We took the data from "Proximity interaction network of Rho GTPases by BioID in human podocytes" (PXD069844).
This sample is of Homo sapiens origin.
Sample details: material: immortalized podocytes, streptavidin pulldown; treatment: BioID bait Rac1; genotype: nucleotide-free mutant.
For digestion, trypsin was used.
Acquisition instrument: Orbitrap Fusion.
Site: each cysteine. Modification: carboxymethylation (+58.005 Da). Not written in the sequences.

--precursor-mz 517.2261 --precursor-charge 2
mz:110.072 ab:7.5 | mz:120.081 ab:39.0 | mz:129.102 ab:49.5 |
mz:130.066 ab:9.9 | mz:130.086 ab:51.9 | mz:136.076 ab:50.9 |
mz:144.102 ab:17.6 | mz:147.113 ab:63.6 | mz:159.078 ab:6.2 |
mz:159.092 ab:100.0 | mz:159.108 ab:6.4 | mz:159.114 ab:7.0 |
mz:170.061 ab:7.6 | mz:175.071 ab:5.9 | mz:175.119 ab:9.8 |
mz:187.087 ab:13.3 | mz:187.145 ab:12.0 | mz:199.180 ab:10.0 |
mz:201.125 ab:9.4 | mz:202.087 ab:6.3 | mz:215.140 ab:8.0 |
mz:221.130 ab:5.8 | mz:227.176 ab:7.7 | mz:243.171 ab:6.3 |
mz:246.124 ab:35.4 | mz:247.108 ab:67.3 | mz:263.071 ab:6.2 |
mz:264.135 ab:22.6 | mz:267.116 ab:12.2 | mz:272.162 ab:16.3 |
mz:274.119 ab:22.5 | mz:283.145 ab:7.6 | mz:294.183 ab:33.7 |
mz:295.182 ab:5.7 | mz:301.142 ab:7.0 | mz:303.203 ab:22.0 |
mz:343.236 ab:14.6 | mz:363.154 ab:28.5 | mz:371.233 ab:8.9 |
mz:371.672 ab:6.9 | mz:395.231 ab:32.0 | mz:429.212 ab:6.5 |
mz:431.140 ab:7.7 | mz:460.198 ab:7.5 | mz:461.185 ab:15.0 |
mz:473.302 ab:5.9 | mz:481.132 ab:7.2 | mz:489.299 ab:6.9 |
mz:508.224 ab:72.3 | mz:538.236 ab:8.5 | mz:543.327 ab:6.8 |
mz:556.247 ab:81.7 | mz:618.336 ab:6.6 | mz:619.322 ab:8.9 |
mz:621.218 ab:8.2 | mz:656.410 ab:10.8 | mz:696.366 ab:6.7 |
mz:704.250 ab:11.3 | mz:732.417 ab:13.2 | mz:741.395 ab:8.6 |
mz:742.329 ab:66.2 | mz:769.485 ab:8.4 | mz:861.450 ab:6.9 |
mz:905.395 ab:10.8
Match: QYWCTFK
Estimated confidence: 0.99
Competing matches: none in contention
Elemental formula: C49H64N10O13S
Monoisotopic mass: 1032.4375 Da
Error: +0.1 ppm
Intensity explained: 62%
Backbone bonds with an ion: 6 of 6
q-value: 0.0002
Source protein: Fermitin family homolog 2 (FERMT2, Q96AC1)
Observed mass: 1032.438 Da
Residues the ladder does not order: none
Matched peaks: y1 (147.113), y2 (294.183), y3 (395.231), y4 (556.247), y5 (742.329), y5++ (371.672), y6 (905.395), y1-H2O (129.102), y1-NH3 (130.086), y4-H2O (538.236), y5-NH3++ (363.154), b2-H2O (274.119), b3-H2O (460.198), b3-NH3 (461.185), b4-H2O (621.218), a2 (264.135), precursor-H2O++ (508.224), CT internal (263.071), F immonium (120.081), Y immonium (136.076), W immonium (159.092)